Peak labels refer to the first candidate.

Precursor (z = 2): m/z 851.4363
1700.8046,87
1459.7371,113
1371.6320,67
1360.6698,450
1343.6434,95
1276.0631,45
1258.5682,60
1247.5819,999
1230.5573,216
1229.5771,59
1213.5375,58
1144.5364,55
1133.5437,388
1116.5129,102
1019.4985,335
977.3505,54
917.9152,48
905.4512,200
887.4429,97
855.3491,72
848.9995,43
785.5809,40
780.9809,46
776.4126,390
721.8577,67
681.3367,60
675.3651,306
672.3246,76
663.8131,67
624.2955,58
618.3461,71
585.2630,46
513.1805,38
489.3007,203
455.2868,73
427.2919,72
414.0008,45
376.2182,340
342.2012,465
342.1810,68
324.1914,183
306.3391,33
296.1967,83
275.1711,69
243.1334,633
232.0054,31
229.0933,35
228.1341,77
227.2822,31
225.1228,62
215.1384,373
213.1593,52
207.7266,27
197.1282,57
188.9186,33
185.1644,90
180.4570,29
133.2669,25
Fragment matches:
ion	m/z
int(IV-CO)	185.1644
int(IV)	213.1593
a2	215.1384
b2-H2O	225.1228
int(IN)	228.1341
int(NN)	229.0933
b2	243.1334
y2	275.1711
b3-H2O	324.1914
b3	342.2012
y3	376.2182
a4	427.2919
b4	455.2868
y4	489.3007
y5	618.3461
y11++	624.2955
y12-NH3++	672.3246
y6	675.3651
y13-NH3++	721.8577
y7	776.4126
y8-H2O	887.4429
y8	905.4512
y9	1019.4985
y10-NH3	1116.5129
y10	1133.5437
y11-H2O	1229.5771
y11-NH3	1230.5573
y11	1247.5819
y12-NH3	1343.6434
y12	1360.6698
y13	1459.7371
Sequences that fit:
* EIVINNNETGEITQK (0.99)
Modifications: none
Molecular formula: C71H120N20O28
Calculated mass: 1700.8581 Da
Precursor error: -0.0 ppm
Cleavages seen: 12 of 14
Taxon: Staphylococcus aureus
Observed mass: 1700.858 Da
Order taken from the database: E1-I2, Q14-K15

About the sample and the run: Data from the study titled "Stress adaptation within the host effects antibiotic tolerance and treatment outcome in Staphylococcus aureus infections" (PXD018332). Species: Staphylococcus aureus. Protease for the digest: trypsin. The mass spectrometer used for acquisition was Q Exactive.